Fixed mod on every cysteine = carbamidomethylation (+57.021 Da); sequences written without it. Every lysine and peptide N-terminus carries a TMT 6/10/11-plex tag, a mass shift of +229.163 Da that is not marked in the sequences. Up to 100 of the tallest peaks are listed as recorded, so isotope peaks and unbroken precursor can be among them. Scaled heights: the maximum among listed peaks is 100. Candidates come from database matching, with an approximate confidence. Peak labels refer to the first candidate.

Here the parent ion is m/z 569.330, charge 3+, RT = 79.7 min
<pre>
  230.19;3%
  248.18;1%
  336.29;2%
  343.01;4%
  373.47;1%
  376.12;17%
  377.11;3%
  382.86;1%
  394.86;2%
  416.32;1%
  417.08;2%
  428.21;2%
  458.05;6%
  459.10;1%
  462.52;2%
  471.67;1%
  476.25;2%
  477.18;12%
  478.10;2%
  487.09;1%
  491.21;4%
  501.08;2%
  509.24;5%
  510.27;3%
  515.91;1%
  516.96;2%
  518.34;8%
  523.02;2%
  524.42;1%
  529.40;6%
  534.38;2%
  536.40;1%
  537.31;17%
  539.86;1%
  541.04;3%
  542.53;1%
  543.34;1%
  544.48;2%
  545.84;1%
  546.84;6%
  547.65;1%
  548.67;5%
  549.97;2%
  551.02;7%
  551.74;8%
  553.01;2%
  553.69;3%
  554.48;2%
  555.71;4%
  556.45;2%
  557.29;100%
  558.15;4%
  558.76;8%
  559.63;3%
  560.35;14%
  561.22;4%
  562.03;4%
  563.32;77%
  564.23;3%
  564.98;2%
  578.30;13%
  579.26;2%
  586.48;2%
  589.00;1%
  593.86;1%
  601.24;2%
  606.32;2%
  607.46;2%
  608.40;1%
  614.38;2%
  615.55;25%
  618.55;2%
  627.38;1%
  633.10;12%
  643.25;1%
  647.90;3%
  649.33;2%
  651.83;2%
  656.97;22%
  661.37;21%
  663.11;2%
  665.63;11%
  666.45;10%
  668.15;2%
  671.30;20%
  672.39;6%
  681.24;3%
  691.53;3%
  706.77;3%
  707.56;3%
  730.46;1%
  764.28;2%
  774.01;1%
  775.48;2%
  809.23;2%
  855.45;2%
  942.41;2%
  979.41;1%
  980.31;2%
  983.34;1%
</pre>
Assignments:
* 376.12 = y1 +K
* 477.18 = y2 +T
* 578.30 = y3 +T
* 518.34 = y8++
* 343.01 = b1 +L
* 671.30 = b4 +SLQ
* 942.41 = b7 +PSS
* 615.55 = b10++ +GET
* 665.63 = b11++ +T
* 560.35 = y3-H2O
* 656.97 = b11-H2O++
* 563.32 = precursor-H2O+++
* 377.11 = y1 13C
* 478.10 = y2 13C
* 579.26 = y3 13C
* 672.39 = b4 13C
Peptide: LSLQPSSGETTK
Chance of being right: 99%
PTMs: only the fixed ones | Intensity explained: 40% | Cleavages seen: 6 of 11 | Source protein: Pro-interleukin-16 (Il16, O54824) | Precursor neutral mass: 1704.968 Da | Order taken from the database: S2-Q4, P5-S7, G8-E9

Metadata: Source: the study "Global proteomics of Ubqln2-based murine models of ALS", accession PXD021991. Organisms in this study: Homo sapiens and Mus musculus. Proteins were digested with trypsin. Fragment ions were generated by CID. Fragment masses are of low resolution, good to about 0.5 m/z.